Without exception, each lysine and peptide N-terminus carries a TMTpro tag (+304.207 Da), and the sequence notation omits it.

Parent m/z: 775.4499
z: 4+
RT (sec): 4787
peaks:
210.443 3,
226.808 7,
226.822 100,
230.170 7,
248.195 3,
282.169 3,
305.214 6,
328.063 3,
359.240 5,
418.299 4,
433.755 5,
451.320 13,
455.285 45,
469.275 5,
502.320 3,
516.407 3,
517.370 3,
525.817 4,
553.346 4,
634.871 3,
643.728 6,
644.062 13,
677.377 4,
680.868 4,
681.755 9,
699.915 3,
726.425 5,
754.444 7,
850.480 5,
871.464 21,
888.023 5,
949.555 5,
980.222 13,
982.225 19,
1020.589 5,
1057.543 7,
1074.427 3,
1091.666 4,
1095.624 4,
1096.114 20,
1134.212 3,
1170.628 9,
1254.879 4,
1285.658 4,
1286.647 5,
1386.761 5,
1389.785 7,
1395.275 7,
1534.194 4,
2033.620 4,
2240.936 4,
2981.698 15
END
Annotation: whole tag = 305.21 | y3 = 359.24 | b3^2+ = 455.29 | b5^2+ = 553.35 | b6^2+ = 634.87 | b9^3+ = 643.73 | b9^3+ 13C = 644.06 | y12-18^2+ = 850.48 | y8 = 871.46 | y9 = 1057.54 | y16^2+ = 1095.62 | y10 = 1170.63 | y11 = 1285.66
First choice: KGDPVYLKDIWPSAQEIAR - 90%
Elemental formula: C124[13C]21H231N29[15N]6O38
Matched intensity: 29%
Backbone bonds with an ion: 8 of 18
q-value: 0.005

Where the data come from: Proteins were digested with trypsin. Data acquired on Orbitrap Fusion Lumos.